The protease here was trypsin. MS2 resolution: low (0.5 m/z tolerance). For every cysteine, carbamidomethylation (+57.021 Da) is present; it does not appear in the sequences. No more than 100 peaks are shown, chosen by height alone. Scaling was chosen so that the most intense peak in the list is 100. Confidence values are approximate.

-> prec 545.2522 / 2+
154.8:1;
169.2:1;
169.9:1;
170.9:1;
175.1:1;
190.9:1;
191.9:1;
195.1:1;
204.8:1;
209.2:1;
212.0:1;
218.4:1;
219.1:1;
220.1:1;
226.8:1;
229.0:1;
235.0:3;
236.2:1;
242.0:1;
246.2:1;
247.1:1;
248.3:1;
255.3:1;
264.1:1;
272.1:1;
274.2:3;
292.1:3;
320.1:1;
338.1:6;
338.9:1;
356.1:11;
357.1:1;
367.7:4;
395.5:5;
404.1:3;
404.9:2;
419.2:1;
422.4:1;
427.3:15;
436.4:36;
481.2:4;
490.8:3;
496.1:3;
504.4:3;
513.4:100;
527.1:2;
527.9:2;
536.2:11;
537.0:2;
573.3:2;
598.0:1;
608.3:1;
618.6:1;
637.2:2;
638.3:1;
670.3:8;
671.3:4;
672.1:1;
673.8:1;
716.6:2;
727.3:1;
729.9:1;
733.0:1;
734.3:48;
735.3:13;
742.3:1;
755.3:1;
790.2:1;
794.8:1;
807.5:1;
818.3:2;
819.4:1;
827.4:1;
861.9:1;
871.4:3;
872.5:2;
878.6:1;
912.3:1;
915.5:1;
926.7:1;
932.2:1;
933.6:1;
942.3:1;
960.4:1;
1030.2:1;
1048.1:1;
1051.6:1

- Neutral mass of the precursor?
  1088.490 Da; that is (m/z − 1.00728) times 2.

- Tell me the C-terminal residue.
  R = arginine.

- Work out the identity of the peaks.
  {"637.2": "y5+", "734.3": "y6+ +P", "367.7": "y6++", "871.4": "y7+ +H", "436.4": "y7++", "356.1": "b3+ +M(+15.99)AH", "427.3": "y7-H2O++", "338.1": "b3-H2O+", "536.2": "precursor-H2O++", "357.1": "b3+ isotope", "638.3": "y5+ isotope", "735.3": "y6+ isotope", "872.5": "y7+ isotope"}

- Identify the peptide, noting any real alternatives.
  M(+15.99)AHPAM(+15.99)FPR
Match confidence: 0.99

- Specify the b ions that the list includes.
  b3.